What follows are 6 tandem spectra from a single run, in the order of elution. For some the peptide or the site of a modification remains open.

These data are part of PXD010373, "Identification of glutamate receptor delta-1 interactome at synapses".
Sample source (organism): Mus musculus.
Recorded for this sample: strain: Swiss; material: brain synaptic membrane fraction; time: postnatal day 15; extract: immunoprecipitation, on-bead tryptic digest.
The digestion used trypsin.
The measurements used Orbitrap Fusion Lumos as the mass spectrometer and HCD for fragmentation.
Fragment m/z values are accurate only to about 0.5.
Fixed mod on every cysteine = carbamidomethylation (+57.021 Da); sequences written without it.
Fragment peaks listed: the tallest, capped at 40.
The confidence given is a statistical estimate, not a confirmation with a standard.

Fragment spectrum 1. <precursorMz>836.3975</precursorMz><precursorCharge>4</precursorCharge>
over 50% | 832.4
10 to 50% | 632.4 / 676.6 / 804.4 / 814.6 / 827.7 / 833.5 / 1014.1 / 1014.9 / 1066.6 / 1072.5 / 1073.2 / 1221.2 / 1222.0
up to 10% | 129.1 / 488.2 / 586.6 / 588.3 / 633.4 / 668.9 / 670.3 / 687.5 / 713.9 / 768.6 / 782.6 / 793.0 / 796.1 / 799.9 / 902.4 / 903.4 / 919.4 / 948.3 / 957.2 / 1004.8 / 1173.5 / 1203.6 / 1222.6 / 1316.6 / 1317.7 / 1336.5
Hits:
* KENSEVNTPGFLPNHDHSEQYEHNRVHK | strong, 90%
Error: +1.4 ppm
Share of listed intensity explained: 44%
Bond coverage: 8 of 27
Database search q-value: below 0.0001
Precursor neutral mass: 3341.561 Da
Peak annotations:
129.1	y1-H2O
588.3	b5
670.3	b6-NH3 or y10^2+
676.6	y16^3+
687.5	b6
782.6	y12^2+
814.6	y20^3+
902.4	b8
903.4	b8 isotope
919.4	y7
1014.1	y16^2+
1072.5	y27^3+
1203.6	b11
1221.2	y20^2+
1316.6	b12
1317.7	b12 isotope
1336.5	b23-H2O^2+

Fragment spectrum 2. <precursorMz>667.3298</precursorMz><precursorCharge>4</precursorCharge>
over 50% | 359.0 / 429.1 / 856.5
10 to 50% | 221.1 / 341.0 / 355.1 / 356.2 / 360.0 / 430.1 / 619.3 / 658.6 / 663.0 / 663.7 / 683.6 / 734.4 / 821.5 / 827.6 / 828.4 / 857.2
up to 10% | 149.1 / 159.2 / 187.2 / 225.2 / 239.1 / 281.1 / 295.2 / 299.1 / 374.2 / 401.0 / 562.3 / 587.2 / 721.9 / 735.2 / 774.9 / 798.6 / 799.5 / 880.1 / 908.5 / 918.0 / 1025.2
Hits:
* VSSATFRPVIRGDKDESSDGGMAQR | strong, 90%
Error: +0.8 ppm
Share of listed intensity explained: 38%
Bond coverage: 10 of 24
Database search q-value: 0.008
Precursor neutral mass: 2665.290 Da
Peak annotations:
159.2	a2
187.2	b2
374.2	y3
562.3	y5
619.3	y6
663.0	prec-H2O^4+
683.6	b19^3+
734.4	y7
735.2	y7 isotope
774.9	y21^3+
798.6	y22^3+
821.5	y8
827.6	y23^3+
856.5	y24^3+
880.1	b16^2+
908.5	y9

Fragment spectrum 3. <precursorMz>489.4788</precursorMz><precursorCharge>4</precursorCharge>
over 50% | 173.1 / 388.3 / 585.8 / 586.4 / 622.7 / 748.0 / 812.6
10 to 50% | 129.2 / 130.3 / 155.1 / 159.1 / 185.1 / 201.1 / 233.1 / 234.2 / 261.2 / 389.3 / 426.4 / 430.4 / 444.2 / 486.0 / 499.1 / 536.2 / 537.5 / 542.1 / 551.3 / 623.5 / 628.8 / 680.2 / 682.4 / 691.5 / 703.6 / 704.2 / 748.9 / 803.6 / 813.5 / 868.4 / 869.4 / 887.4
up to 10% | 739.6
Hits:
* AEMEIGRYHWMYPGSK | very strong, 99%
Error: -0.2 ppm
Share of listed intensity explained: 54%
Bond coverage: 8 of 15
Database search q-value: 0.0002
Precursor neutral mass: 1953.886 Da
Peak annotations:
129.2	y1-H2O
159.1	imm. W
173.1	a2
201.1	b2
388.3	y4
389.3	y4 isotope
499.1	y12^3+
542.1	y13^3+
551.3	y5
585.8	y14^3+
682.4	y6
691.5	y11^2+
748.0	y12^2+
803.6	y13-H2O^2+
812.6	y13^2+
868.4	y7
869.4	y7 isotope

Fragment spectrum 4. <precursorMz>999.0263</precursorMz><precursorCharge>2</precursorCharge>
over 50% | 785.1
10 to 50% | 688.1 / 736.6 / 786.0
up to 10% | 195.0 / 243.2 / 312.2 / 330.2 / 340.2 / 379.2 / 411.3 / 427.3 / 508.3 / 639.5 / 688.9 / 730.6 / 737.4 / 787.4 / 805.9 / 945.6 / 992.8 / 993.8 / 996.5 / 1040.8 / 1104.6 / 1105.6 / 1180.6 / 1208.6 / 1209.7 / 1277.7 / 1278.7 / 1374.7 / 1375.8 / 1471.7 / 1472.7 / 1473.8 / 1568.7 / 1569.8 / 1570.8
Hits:
* LESVPPPPPSPSAAAAGAPGAR | strong, 90%
Error: +0.1 ppm
Share of listed intensity explained: 72%
Bond coverage: 4 of 21
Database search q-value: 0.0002
Precursor neutral mass: 1996.038 Da
Peak annotations:
312.2	b3-H2O
411.3	b4-H2O
639.5	y15^2+
688.1	y16^2+
736.6	y17^2+
785.1	y18^2+
1277.7	y15
1278.7	y15 isotope
1374.7	y16
1375.8	y16 isotope
1471.7	y17
1472.7	y17 isotope
1568.7	y18
1569.8	a18

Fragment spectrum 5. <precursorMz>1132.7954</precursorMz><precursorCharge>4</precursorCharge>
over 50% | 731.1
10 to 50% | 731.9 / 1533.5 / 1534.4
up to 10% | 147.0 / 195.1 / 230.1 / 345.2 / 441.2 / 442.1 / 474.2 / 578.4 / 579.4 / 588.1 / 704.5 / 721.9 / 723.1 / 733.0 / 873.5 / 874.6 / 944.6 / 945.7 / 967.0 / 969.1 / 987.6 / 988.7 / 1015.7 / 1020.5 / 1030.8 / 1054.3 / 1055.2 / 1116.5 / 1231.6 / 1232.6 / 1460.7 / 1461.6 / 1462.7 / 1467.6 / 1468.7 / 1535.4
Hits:
* YQGTILSIDDNLQRTCTGTININIQSFGNDDRTNTEPNTK | weak, 60%
* none of these | weak, 40%
Precursor neutral mass: 4527.152 Da
Peak annotations:
147.0	y1
731.1	y13^2+ or b13^2+
969.1	y17^2+
1460.7	b26^2+
1534.4	y27^2+ or b27^2+

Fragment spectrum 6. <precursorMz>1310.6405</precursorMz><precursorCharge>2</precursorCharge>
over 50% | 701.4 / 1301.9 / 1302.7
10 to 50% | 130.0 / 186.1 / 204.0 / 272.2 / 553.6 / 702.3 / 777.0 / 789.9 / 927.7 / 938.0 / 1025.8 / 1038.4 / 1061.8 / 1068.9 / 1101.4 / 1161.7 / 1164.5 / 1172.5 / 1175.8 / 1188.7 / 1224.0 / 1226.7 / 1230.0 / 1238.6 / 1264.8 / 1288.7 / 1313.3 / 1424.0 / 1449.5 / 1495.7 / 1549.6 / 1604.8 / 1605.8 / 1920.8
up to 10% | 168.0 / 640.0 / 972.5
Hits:
* VFVGYNSTGAELRHWSDMLANPR | strong, 90%
Error: +0.5 ppm
Share of listed intensity explained: 32%
Bond coverage: 6 of 22
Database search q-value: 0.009
Precursor neutral mass: 2619.266 Da
Peak annotations:
272.2	y2
701.4	y6
702.3	y6 isotope
927.7	y16^2+
1226.7	y10
1238.6	b12
1301.9	prec-H2O^2+
1495.7	y12